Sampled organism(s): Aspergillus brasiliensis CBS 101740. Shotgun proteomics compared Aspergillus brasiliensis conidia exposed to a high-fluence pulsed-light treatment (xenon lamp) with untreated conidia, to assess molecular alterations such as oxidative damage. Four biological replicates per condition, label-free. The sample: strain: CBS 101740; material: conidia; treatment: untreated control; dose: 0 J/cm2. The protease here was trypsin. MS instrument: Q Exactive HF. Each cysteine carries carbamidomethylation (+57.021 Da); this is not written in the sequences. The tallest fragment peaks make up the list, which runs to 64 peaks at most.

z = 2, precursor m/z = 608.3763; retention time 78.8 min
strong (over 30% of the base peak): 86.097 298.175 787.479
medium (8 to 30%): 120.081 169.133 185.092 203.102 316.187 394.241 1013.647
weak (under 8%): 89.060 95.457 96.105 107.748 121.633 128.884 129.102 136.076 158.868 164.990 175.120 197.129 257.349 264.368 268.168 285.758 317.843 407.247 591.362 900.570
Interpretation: TTLLPVAVFVR 99%
Mods: none
Elemental formula: C58H98N14O14
Calculated monoisotopic mass: 1214.7387 Da
Explained intensity: 81%
Bonds covered: 5 of 10
From protein: V-type proton ATPase subunit H (ASPBRDRAFT_41634, A0A1L9UQP6)
Position in protein: 312-322
Species: Aspergillus brasiliensis
Neutral mass: 1214.738 Da
Matched peaks: {"y1": 175.120, "y5": 591.362, "y7": 787.479, "y7++": 394.241, "y8": 900.570, "y9": 1013.647, "b2": 203.102, "b3": 316.187, "b2-H2O": 185.092, "b3-H2O": 298.175, "internal PV-CO": 169.133, "internal PV": 197.129, "L/I immonium": 86.097, "F immonium": 120.081}